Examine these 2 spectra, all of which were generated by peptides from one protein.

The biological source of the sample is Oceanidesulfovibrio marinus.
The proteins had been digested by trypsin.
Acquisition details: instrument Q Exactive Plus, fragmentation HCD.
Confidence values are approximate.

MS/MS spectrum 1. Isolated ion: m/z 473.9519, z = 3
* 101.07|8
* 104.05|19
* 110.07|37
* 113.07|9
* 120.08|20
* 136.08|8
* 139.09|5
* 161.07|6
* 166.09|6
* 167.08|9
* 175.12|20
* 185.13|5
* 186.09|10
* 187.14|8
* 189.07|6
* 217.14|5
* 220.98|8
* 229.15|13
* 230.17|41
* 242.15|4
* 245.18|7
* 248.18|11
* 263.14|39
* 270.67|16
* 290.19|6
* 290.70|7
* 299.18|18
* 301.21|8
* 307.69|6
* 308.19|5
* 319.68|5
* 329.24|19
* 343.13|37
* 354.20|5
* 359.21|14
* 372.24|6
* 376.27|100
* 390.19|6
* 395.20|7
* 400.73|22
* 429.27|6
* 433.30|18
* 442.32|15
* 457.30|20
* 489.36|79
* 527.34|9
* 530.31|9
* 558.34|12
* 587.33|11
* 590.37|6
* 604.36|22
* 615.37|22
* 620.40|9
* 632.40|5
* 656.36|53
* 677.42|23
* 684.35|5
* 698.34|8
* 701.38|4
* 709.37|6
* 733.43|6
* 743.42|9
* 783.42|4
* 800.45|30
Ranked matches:
#1 (tmt)-VQTGQGMLK(tmt)	high, 99%
Peak identities: {"y1": 376.27, "y2": 489.36, "y2++": 245.18, "y3": 620.40, "y4": 677.42, "b1": 329.24, "b2": 457.30, "b3": 558.34, "b4": 615.37, "b5": 743.42, "b6": 800.45, "b6-NH3": 783.42, "immonium Q": 101.07, "immonium M": 104.05, "intact tag": 230.17}

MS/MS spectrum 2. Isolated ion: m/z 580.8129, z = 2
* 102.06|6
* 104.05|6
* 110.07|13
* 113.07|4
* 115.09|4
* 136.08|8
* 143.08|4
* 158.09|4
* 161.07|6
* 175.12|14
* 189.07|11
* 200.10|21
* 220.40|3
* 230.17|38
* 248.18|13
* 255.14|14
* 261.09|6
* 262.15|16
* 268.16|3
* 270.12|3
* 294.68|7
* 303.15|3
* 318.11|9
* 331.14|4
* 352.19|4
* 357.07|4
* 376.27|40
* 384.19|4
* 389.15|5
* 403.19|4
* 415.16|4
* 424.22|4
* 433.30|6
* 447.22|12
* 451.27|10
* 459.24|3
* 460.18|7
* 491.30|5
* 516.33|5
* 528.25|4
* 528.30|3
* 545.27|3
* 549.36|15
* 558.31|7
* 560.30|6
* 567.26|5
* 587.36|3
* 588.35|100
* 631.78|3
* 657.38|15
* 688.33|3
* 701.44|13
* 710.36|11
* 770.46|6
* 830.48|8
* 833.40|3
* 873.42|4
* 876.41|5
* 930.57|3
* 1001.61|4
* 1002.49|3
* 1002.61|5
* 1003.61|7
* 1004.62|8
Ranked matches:
#1 AAGMELPDK(tmt)	high, 99%
Peak identities: {"y1": 376.27, "y2": 491.30, "y3": 588.35, "y4": 701.44, "y5": 830.48, "b2": 143.08, "b3": 200.10, "b4": 331.14, "b5": 460.18, "a2": 115.09, "a4": 303.15, "int GME": 318.11, "int AGME": 389.15, "immonium E": 102.06, "immonium M": 104.05, "intact tag": 230.17}

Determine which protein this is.
Tungsten ABC transporter substrate-binding protein (DQK91_04890, A0A6P1ZKL6).

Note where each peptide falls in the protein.
AAGMELPDK (157-165), VQTGQGMLK (170-178).

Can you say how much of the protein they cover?
Coverage 7% (18/274 residues).